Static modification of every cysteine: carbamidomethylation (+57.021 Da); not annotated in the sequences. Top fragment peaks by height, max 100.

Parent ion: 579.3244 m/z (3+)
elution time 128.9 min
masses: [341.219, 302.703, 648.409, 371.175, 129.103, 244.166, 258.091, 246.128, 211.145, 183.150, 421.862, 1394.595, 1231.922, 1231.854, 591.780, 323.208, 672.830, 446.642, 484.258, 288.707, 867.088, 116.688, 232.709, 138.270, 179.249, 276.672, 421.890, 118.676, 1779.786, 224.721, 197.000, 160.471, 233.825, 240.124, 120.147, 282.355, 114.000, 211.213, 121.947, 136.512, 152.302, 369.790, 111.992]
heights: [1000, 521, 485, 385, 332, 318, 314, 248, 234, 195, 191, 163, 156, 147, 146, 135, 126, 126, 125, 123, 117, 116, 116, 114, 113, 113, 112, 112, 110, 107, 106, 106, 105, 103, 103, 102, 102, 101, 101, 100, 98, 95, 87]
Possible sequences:
1) LPCLPVKLS(ph)PPLPPK 90%
Mods: phosphorylation on S9 | Mass error: +0.4 ppm | Matched intensity: 41% | Backbone bonds with an ion: 6 of 14 | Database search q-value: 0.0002 | Protein: Phosphatase and actin regulator 1 (PHACTR1, Q9C0D0) | Residues: 229-243 | Precursor neutral mass: 1734.951 Da | Order taken from the database: L1-P2, P5-S9, P10-L12, P14-K15
Peak labels: 129.103 y1-H2O+; 183.150 a2+; 211.145 b2+; 244.166 y2+; 323.208 y3-H2O+; 341.219 y3+; 371.175 b3+; 484.258 b4+; 648.409 y6+

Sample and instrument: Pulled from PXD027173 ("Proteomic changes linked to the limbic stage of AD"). Taxon: Homo sapiens. Postmortem brain regions affected in the limbic stage of Alzheimer's disease (Braak III-IV) were compared with control brains by global proteomics, acetylation stoichiometry and phosphoproteomics. The regions are total hippocampus, CA1, entorhinal cortex and perirhinal cortex. Only 7 runs are deposited here, all from Alzheimer's disease tissue, mostly phosphoproteome runs. Sample details: material: brain tissue, CA1 field of hippocampus; clinical group: Alzheimer's disease (Braak stage III-IV); extract: Fe(III)-IMAC phosphopeptide enrichment. Enzyme: trypsin. Instrument = Q Exactive HF; fragmentation = HCD.